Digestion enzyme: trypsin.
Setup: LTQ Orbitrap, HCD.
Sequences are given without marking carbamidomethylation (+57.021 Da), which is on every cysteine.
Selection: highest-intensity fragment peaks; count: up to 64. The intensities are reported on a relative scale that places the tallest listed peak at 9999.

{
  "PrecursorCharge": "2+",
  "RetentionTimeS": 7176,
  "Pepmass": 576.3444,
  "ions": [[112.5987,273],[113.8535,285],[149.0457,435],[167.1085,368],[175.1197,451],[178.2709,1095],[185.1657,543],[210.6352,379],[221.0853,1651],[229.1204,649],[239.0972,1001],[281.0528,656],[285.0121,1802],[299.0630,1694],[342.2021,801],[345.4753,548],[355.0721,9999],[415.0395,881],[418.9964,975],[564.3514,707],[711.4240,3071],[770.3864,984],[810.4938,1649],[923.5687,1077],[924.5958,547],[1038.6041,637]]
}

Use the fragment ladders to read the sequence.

The precursor's neutral mass is 1150.674 Da, given m/z 576.3444 and charge 2+.

y ions read from the C-terminal end; the starting point is water plus a proton (19.018):
y1 175.1197: +156.1019 = R
y(n) 564.3514: +389.2317 = a stretch that the mass alone does not identify
y(n) 711.4240: +147.0726 = F
y(n) 810.4938: +99.0698 = V
y(n) 923.5687: +113.0749 = L/I
y(n) 1038.6041: +115.0354 = D
From the last y ion to the whole peptide (MH+): 113.08 = L/I

b series (read from the N-terminus; start 1.007, a proton):
b2 229.1204: +228.1131 = a gap that may be D + L/I, or E + V, or M + P (this step gives no order)
b3 342.2021: +113.0817 = L/I

These singly charged ions give only part of the sequence: LDLVF[389.2317]R. Any L could be I.

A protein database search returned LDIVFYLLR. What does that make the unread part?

YLL accounts for the 389.2317 gap (calc. 389.231).
The peptide's calculated mass is 1150.675 Da.

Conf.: confident
Peak identities: 175.1197 y1+, 229.1204 b2+, 342.2021 b3+, 564.3514 y4+, 711.4240 y5+, 810.4938 y6+, 923.5687 y7+, 1038.6041 y8+